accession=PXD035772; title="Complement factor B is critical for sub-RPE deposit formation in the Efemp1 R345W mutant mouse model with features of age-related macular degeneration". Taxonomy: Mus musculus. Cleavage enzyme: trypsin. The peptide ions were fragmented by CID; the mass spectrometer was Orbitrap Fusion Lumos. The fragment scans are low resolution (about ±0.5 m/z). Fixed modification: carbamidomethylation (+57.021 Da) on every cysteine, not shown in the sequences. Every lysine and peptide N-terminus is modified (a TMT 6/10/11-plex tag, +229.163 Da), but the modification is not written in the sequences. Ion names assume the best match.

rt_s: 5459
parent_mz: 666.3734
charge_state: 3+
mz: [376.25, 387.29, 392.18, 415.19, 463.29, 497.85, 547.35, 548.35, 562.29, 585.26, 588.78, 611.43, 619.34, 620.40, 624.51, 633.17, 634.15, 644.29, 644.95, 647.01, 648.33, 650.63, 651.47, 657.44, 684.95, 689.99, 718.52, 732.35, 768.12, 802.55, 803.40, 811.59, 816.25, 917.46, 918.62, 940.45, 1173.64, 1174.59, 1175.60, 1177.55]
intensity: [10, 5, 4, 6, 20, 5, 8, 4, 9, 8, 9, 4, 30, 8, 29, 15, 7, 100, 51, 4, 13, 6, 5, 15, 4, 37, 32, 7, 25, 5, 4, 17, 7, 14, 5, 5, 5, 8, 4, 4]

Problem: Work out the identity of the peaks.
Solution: y1 = 376.25, y2 = 463.29, b7++ = 497.85, b8++ = 547.35, y3 = 562.29, b9-H2O++ = 588.78, y4 = 619.34, y4 isotope = 620.40, b10-H2O++ = 624.51, b10++ = 633.17, b11++ = 689.99, b12++ = 718.52, y5 = 732.35, b13++ = 768.12, b14-H2O++ = 802.55, b14++ = 811.59, b9-NH3 = 1177.55

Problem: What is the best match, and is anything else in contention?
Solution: DNTHPAEVTALGVSK - confident

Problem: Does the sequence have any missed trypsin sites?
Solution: There are none.

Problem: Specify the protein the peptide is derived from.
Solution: WD repeat and FYVE domain-containing protein 3 (Wdfy3, Q6VNB8), residues 3388 to 3402.

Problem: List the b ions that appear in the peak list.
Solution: b7, b8, b10, b11, b12, b13 and b14.